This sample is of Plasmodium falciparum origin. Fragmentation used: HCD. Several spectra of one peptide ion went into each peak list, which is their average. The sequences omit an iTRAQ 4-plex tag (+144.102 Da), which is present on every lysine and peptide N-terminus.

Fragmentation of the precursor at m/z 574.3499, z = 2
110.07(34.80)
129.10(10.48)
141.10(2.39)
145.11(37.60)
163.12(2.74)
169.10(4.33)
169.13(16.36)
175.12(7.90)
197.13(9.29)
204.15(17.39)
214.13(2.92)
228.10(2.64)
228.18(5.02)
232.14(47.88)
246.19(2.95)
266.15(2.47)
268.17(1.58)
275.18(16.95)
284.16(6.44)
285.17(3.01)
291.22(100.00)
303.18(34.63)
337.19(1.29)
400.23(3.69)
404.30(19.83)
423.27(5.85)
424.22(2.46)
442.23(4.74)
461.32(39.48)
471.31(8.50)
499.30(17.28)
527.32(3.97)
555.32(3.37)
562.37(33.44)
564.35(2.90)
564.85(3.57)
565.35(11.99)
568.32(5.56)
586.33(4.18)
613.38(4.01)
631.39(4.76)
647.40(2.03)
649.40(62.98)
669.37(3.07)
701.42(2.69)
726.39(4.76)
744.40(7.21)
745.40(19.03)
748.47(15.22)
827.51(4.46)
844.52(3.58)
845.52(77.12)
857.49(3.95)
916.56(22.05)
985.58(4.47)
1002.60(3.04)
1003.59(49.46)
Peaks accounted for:
141.10,internal AP-28
145.11,tag ion
169.10,internal AP
169.13,internal PV-28
197.13,internal PV
204.15,a1
232.14,b1
266.15,internal PVS-18
268.17,internal APV
275.18,a2
284.16,internal PVS
285.17,b2-18
291.22,y1
303.18,b2
400.23,b3
404.30,y2
423.27,y7(2+)
442.23,internal PVSTG
461.32,y3
471.31,a4
499.30,b4
555.32,internal PVSTGI
562.37,y4
565.35,prec-18(2+)
568.32,b5-18
586.33,b5
631.39,y5-18
649.40,y5
669.37,b6-18
726.39,b7-18
744.40,b7
748.47,y6
827.51,y7-18
845.52,y7
857.49,b8
916.56,y8
Suggested sequence: SAPVSTGIK
Probability correct: 0.99
Modified residues: only the fixed ones
Elemental formula: C45[13C]6H90N12[15N]2O15
Monoisotopic mass: 1146.6852 Da
Matched intensity: 79%
Stretches of unproven order: none